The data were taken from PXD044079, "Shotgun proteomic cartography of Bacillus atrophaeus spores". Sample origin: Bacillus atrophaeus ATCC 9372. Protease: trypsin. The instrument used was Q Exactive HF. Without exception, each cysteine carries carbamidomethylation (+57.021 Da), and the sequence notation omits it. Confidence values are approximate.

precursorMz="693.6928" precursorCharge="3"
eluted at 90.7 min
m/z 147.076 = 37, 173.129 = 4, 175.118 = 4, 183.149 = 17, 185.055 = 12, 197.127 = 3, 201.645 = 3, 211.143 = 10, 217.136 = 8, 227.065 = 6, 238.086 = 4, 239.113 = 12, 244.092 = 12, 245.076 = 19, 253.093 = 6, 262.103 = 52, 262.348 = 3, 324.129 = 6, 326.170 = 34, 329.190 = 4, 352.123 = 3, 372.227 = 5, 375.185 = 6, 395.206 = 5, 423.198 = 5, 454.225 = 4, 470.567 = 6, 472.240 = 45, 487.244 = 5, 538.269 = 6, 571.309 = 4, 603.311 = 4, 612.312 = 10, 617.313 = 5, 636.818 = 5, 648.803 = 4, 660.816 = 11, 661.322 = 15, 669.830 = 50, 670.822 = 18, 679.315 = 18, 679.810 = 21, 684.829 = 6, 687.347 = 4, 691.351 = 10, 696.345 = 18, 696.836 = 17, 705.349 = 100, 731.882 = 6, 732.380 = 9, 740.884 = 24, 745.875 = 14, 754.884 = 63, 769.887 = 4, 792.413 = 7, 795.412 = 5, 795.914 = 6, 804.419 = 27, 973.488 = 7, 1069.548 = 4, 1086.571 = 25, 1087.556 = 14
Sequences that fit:
1) HTQHLNELLHDAVVPLDQ (99%)
Elemental formula: C91H143N27O29 | Calculated monoisotopic mass: 2078.0545 Da | Precursor error: +1.0 ppm | Explained intensity: 76% | Bonds covered: 12 of 17 | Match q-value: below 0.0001 | Source protein: Glycerol-3-phosphate dehydrogenase (BATR1942_02250, A0ABM5LUL1) | Position in protein: 537-554 | Taxon: Bacillus atrophaeus | Neutral mass: 2078.057 Da
Annotation:
mz,ion
147.08,y1
262.10,y2
375.19,y3
472.24,y4
571.31,y5
731.88,y13++
239.11,b2
617.31,b5
973.49,b8
487.24,b8++
1086.57,b9
612.31,b10++
669.83,b11++
705.35,b12++
754.88,b13++
804.42,b14++
244.09,y2-H2O
245.08,y2-NH3
454.23,y4-H2O
1069.55,b9-NH3
603.31,b10-H2O++
660.82,b11-H2O++
661.32,b11-NH3++
696.35,b12-H2O++
696.84,b12-NH3++
745.88,b13-H2O++
795.41,b14-H2O++
795.91,b14-NH3++
183.15,int(PL-CO)
197.13,int(VP)
211.14,int(PL)
253.09,int(HD)
324.13,int(HDA)
326.17,int(PLD)
423.20,int(HDAV)
732.38,y13++ isotope